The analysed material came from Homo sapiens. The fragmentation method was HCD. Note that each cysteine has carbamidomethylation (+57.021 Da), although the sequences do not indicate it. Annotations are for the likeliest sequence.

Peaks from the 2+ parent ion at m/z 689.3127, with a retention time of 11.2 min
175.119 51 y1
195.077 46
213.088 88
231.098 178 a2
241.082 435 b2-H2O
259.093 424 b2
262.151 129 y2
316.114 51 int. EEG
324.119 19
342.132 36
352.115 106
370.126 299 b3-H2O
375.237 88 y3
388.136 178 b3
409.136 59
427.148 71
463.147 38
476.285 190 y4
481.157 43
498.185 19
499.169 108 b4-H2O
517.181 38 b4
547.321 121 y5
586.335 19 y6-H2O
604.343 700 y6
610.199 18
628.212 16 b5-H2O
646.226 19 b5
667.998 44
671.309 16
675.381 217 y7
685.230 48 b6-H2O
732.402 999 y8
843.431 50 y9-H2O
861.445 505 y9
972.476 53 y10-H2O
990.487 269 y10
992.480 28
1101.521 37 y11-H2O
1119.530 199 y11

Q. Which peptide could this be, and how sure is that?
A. EEEEEGAGATLSR (0.99)

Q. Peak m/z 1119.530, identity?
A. What appears at m/z 1119.530 is y11, namely the last 11 residues (EEEGAGATLSR), charge 1+.

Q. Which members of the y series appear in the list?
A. y1, y2, y3, y4, y5, y6, y7, y8, y9, y10 and y11.

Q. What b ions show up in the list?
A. b2, b3, b4 and b5.